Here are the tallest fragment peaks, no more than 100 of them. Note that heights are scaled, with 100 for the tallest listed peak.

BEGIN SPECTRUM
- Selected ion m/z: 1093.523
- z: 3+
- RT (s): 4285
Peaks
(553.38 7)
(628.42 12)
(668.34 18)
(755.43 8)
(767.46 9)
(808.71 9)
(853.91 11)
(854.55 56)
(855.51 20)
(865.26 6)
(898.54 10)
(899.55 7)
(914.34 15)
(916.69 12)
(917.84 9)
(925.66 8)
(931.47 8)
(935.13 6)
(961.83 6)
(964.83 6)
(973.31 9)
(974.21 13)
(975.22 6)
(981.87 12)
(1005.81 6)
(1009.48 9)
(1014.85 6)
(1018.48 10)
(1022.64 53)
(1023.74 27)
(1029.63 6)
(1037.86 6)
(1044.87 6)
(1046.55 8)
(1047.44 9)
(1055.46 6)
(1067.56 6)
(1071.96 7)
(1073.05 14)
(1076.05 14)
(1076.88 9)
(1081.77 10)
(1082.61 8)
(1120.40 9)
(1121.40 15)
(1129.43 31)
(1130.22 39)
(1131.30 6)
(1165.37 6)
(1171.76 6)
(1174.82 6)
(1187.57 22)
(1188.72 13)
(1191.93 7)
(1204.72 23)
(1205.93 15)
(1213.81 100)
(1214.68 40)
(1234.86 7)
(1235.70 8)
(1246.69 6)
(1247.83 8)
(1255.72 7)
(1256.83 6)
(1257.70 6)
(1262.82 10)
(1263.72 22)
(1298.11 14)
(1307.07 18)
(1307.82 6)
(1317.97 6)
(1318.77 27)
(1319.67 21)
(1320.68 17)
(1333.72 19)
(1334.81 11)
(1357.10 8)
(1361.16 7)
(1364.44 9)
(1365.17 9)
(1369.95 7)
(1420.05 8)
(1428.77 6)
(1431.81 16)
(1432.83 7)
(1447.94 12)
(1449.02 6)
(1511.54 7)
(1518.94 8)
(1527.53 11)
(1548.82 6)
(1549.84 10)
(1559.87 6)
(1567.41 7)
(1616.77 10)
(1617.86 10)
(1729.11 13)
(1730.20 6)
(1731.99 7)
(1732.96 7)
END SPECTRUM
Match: LIGEKVDVPAPDVNTNGQIMSWM[Oxidation]VDEYNK (high, 95%)
PTMs: oxidation on M23 | Calculated monoisotopic mass: 3277.5635 Da | Intensity explained: 34% | Observed mass: 3277.547 Da | Residues whose order the peaks leave open: G3-D7, P9-A10, P11-D12, I19-M20, S21-W22, E26-K29
Fragment annotation:
553.38: y4
668.34: y5 +D
767.46: y6 +V
914.34: y7 +M[Oxidation]
1187.57: y9 +SW
1431.81: y11 +IM
1559.87: y12 +Q
1616.77: y13 +G
916.69: y15++ +TN
1129.43: y19++
1262.82: y22++ +VPA
1018.48: y27+++
755.43: b7
854.55: b8 +V
1022.64: b10 +PA
1234.86: b12 +PD
1333.72: b13 +V
1447.94: b14 +N
1548.82: b15 +T
1046.55: b20++
855.51: b8 M+1
1023.74: b10 M+1
1188.72: y9 M+1
1334.81: b13 M+1
1432.83: y11 M+1
1449.02: b14 M+1
1617.86: y13 M+1

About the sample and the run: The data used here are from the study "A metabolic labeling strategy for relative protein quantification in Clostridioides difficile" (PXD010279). Taxonomy: Clostridioides difficile 630. Peptides were produced with trypsin as the protease. How were the spectra acquired? On LTQ Orbitrap Velos, using CID. The fragment scans are low resolution (about ±0.5 m/z).